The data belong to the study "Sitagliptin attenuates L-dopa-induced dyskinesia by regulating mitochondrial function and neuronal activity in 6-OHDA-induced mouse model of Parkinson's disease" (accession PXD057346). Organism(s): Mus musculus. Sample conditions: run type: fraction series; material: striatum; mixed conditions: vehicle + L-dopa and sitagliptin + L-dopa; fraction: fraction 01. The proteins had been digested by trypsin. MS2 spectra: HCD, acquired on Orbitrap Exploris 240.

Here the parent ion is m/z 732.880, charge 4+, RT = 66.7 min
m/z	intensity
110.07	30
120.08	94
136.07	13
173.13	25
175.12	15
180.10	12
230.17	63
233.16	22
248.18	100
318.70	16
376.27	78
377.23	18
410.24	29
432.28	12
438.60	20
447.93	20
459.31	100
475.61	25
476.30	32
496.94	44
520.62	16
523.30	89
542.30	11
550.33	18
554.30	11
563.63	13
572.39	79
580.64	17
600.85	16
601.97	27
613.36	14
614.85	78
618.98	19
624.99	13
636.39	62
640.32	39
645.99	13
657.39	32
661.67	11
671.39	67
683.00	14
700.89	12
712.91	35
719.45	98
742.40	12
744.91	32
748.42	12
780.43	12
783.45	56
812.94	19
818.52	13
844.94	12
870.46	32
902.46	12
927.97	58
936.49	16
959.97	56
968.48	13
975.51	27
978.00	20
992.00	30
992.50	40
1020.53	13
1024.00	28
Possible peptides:
#1 (tmt)-FVHEK(tmt)EIM(ox)AEDDQVFLM(ox)K(tmt) 0.99
Mods: a TMT 6/10/11-plex tag on the N-terminus, a TMT 6/10/11-plex tag on K5, oxidation on M8, oxidation on M17 and a TMT 6/10/11-plex tag on K18 | Monoisotopic mass: 2927.5381 Da | Matched intensity: 66% | Bond coverage: 17 of 17 | From protein: Cytoplasmic dynein 1 light intermediate chain 1 (Dync1li1, Q8R1Q8) | Location: 361-378 | Residues whose order the peaks leave open: none
What each peak is:
mz,ion
110.07,Imm-H
120.08,Imm-F
230.17,tag ion
318.70,y3++
376.27,y1
377.23,b1
410.24,b6+++
447.93,b7+++
459.31,y2-CH4SO
476.30,b2
496.94,b8+++
520.62,b9+++
523.30,y2
550.33,b5++
554.30,y7-H2O++
563.63,b10+++
572.39,y3-CH4SO
601.97,b11+++
613.36,b3
614.85,b6++
636.39,y3
640.32,b12+++
671.39,b7++
683.00,b13+++
719.45,y4-CH4SO
742.40,b4
744.91,b8++
780.43,b9++
783.45,y4
818.52,y5-CH4SO
844.94,b10++
902.46,b11++
959.97,b12++
1024.00,b13++